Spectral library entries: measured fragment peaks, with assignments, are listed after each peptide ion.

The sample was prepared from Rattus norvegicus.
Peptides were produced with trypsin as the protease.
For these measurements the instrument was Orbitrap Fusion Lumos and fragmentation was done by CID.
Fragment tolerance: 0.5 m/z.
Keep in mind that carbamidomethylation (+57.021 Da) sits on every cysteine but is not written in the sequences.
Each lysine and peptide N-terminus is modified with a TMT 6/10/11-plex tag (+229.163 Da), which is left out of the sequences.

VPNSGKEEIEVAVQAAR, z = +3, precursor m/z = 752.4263
230.2 5
301.3 4 a_1
329.2 9 b_1
488.2 3
569.2 2
571.5 2
585.8 4
593.4 2
601.3 3
615.3 2 y_6
618.9 4
643.0 3
645.4 4
650.3 9 b_8++
684.1 2
700.0 2
707.1 6 b_9++
714.3 5 y_7
720.4 3
724.6 2
730.8 4
731.9 2
732.7 2
734.4 3
736.2 3
740.5 2
743.4 4
746.6 6
771.4 8 b_10++
792.5 5
793.4 2
815.0 2
821.1 5 b_11++
842.4 2
843.4 5 y_8
854.5 3
855.6 2
856.6 6 b_12++
858.6 4 y_14++
903.5 4
906.0 4 b_13++
906.9 2
954.9 2
955.5 3
956.5 4 y_9
963.5 3
964.1 100 y_16++
965.2 3
970.0 4 b_14++
971.3 2
972.5 2
1005.6 3 b_15++
1013.6 6
1016.5 2
1018.5 3
1019.6 2
1040.9 7
1049.3 21
1050.2 10
1051.2 6
1085.6 3 y_10
1145.7 2
1345.7 5
1346.7 2
Estimated confidence: 99%

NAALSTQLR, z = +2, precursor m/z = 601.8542
230.2 3
271.2 2 y_2-NH3
344.2 6 b_1
385.0 3
387.2 2 a_2
405.4 3
415.2 7 b_2
419.3 10
440.3 2
486.2 16 b_3
487.3 5 b_3 isotope
500.4 4
501.2 9
529.1 2
540.3 2
543.6 3
547.6 3
560.1 3
566.0 6
569.1 6
569.8 100
570.4 7
571.4 3
572.7 5
573.5 3
574.8 2
575.5 3
577.5 3
579.9 13
580.7 10
583.9 15
585.8 8
586.8 4
587.7 3
589.7 6
592.0 6
593.0 34 parent-H2O++
594.2 6
595.2 5
595.8 8
616.4 3
658.7 5
686.3 4 b_5
694.3 5
717.4 4 y_6
746.4 2
769.3 4 b_6-H2O
787.4 2 b_6
788.4 10 y_7
802.4 7
803.4 5
804.4 2
817.6 3
826.5 5
859.5 9 y_8
897.4 2 b_7-H2O
915.4 8 b_7
966.5 2
973.6 4
1028.5 6 b_8
1044.5 17
1045.5 11
1046.5 6
1048.6 4
Estimated confidence: 99%

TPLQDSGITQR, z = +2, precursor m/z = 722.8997
230.2 8
287.2 5
303.2 9 y_2 or a_1
331.2 25 b_1
404.1 3 y_3
454.2 3
527.8 4
541.3 4 b_3
548.9 6
557.9 7 y_10++
626.3 4
632.2 4
641.0 3
643.4 4 y_6-H2O
646.6 3
661.3 97 y_6
662.3 9 y_6 isotope
669.3 10 b_4
670.4 3 b_4 isotope
674.2 3
676.5 4
677.5 3
687.4 3
690.2 11
690.9 42
695.5 4
696.2 3
700.9 44
701.9 15
705.0 9
709.1 5
711.5 4
713.2 4
713.9 68 parent-H2O++
715.0 4
740.4 4
766.4 4 b_5-H2O
776.3 8 y_7
783.5 4
784.4 91 b_5
785.1 4
791.4 4
871.3 3 b_6
884.7 3
885.7 6
904.4 5 y_8
920.8 5
928.5 6 b_7
969.3 11
970.3 4
1004.7 5
1017.4 3
1041.5 17 b_8
1114.6 100 y_10
1115.5 7 y_10 isotope
1142.6 4 b_9
1215.6 7
1251.6 7
1252.6 5
1270.7 7 b_10
1286.7 22
1287.6 9
1288.7 4
1290.6 4
Estimated confidence: 99%

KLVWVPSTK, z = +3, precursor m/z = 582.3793
230.3 3
294.3 2 b_1++
313.3 2
331.3 6 y_4++
336.9 3
350.8 9 b_2++
376.3 3 y_1
386.4 8
399.5 2
400.4 22 b_3++
471.4 2
477.3 3 y_2
478.4 2
479.5 6
484.5 2
493.3 31 b_4++
493.9 18
516.3 3
528.9 13
530.0 2
534.4 2
536.9 2
542.2 2
542.8 64 b_5++
543.5 43
546.6 2
550.6 7
555.8 3
560.7 3
561.4 100
562.4 3
564.4 7 y_3
565.3 3 y_3 isotope
566.3 3
567.2 3
568.3 2
570.4 5
571.9 2
573.1 2
573.8 4
576.5 7
613.6 3
614.5 2
615.8 3
661.4 56 y_4
662.3 18 y_4 isotope
663.3 2
676.8 2
705.8 2
724.6 2
738.1 2
758.8 3
760.4 5 y_5
761.4 2 y_5 isotope
762.5 2
794.2 14
795.1 9
796.2 4
799.5 2 b_3
946.6 6 y_6
947.5 3 y_6 isotope
985.6 2 b_4
1084.7 5 b_5
1085.7 3 b_5 isotope
Estimated confidence: 99%